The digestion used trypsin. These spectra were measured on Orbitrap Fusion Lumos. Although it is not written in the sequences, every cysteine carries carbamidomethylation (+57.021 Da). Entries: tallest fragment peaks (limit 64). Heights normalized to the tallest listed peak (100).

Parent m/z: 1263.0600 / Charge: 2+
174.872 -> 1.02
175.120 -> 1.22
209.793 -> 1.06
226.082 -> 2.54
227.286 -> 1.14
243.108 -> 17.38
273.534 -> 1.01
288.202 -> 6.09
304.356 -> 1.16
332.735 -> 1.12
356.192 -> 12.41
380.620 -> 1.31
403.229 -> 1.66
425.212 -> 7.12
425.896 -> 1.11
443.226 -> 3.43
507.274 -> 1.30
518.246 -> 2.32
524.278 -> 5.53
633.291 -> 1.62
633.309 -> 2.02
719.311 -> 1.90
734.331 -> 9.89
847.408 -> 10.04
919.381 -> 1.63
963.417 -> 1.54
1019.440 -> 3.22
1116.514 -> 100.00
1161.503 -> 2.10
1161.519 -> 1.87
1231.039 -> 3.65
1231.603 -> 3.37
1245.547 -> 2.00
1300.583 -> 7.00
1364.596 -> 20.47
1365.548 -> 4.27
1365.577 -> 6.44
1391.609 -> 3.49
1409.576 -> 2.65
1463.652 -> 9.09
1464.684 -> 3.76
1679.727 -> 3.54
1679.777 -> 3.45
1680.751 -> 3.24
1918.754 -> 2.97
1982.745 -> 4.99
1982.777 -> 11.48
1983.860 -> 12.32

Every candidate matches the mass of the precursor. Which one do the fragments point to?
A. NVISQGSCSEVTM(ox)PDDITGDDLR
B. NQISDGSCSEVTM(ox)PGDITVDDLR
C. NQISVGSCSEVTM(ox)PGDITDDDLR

NQISVGSCSEVTM(ox)PGDITDDDLR, choice C. Count the b and y ions that match: 10 for A, 6 for B and 14 for C.

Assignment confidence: secure, 99%
Assigned peaks: y10+ = 1116.514; y12+ = 1364.596; b2+ = 243.108; b3+ = 356.192; y7+ = 847.408; y6+ = 734.331; y13+ = 1463.652; b4-H2O+ = 425.212; y2+ = 288.202; b5-H2O+ = 524.278; y15+ = 1679.727; b13-H2O+ = 1391.609; b4+ = 443.226; b2-NH3+ = 226.082; b12-NH3+ = 1245.547; b11+ = 1161.519; y3+ = 403.229; y5+ = 633.291; y1+ = 175.120